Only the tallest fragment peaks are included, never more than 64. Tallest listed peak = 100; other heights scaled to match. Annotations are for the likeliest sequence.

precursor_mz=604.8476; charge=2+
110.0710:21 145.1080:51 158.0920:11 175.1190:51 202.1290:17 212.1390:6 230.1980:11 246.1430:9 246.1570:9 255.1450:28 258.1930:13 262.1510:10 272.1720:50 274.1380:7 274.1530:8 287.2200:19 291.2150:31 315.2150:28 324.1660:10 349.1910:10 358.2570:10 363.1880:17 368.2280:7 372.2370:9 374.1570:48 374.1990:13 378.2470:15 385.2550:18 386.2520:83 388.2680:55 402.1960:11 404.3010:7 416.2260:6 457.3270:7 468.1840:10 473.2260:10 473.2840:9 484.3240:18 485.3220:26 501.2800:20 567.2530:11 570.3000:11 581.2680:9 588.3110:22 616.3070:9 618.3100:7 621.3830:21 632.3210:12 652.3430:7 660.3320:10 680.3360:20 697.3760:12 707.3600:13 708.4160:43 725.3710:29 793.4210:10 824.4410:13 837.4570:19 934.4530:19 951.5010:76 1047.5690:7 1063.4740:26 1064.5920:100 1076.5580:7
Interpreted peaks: 175.1190 (y1), 272.1720 (y2), 385.2550 (y3), 484.3240 (y4), 621.3830 (y5), 708.4160 (y6), 837.4570 (y7), 951.5010 (y8), 258.1930 (b1), 372.2370 (b2), 501.2800 (b3), 588.3110 (b4), 725.3710 (b5), 363.1880 (b5^2), 824.4410 (b6), 158.0920 (y1-NH3), 255.1450 (y2-NH3), 368.2280 (y3-NH3), 570.3000 (b4-H2O), 707.3600 (b5-H2O), 230.1980 (a1), 473.2840 (a3), 697.3760 (a5), 324.1660 (internal SHV), 468.1840 (internal NESH), 110.0710 (imm H), 145.1080 (intact tag)
Possible peptides:
#1 [iTRAQ4plex]-LNESHVLPR (confident)
Chemical formula: C50[13C]3H89N16[15N]O15
Matched intensity: 47%
Cleavages seen: 8 of 8
Protein match: Septin-9 (Septin12, A0A2R8VJU7)
Residues the ladder does not order: none

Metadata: The specimen is from Mus musculus. Recorded for this sample: material: sperm; itraq mix: Cmtm4 knockout and wild type. Proteins were proteolysed with trypsin. The instrument was Q Exactive.